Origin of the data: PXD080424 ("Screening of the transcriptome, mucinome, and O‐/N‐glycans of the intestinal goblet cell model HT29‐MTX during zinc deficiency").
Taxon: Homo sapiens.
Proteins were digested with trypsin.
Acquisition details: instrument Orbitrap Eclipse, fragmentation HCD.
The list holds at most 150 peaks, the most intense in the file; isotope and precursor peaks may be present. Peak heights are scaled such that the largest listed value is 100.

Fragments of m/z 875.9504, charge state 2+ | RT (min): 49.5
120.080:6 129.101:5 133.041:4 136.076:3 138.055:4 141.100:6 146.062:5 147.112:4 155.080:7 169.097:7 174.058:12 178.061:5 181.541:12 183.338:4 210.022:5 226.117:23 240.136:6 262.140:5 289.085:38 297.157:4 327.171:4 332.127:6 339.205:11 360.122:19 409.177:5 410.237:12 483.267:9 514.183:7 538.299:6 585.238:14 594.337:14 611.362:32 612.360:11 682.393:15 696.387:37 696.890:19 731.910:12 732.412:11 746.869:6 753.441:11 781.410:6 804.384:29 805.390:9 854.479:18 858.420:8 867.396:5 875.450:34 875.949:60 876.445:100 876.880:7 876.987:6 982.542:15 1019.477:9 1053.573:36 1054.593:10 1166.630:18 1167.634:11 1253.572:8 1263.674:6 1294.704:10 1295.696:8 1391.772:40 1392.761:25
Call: [Acetyl]-MDAPGALAQTAAPGPGRK
Confidence: 99%
Mods: acetylation on the N-terminus | Monoisotopic mass: 1749.8832 Da | Mass error: +1.7 ppm | Explained intensity: 70% | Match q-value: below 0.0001 | From protein: Rho-related GTP-binding protein RhoF (RHOF, Q9HBH0) | Protein positions: 1-18 | Precursor neutral mass: 1749.886 Da | Order not fixed by the main ion series: G5-A6, P13-R17
Fragment assignments: 147.112: y1 | 611.362: y6 | 682.393: y7 | 753.441: y8 | 854.479: y9 | 982.542: y10 | 1053.573: y11 | 1294.704: y14 | 1391.772: y15 | 696.387: y15(2+) | 731.910: y16(2+) | 174.058: b1 | 289.085: b2 | 360.122: b3 | 585.238: b6 | 129.101: y1-18 | 594.337: y6-17 | 483.267: y10-17(2+) | 146.062: a1 | 332.127: a3 | 875.949: precursor(2+) | 155.080: internal-PG | 169.097: internal-AP | 226.117: internal-APG | 240.136: internal-AAP | 297.157: internal-APGA | 339.205: internal-PGAL | 410.237: internal-PGALA | 538.299: internal-PGALAQ | 612.360: y6 isotope | 696.890: y15(2+) isotope | 732.412: y16(2+) isotope | 876.445: precursor(2+) isotope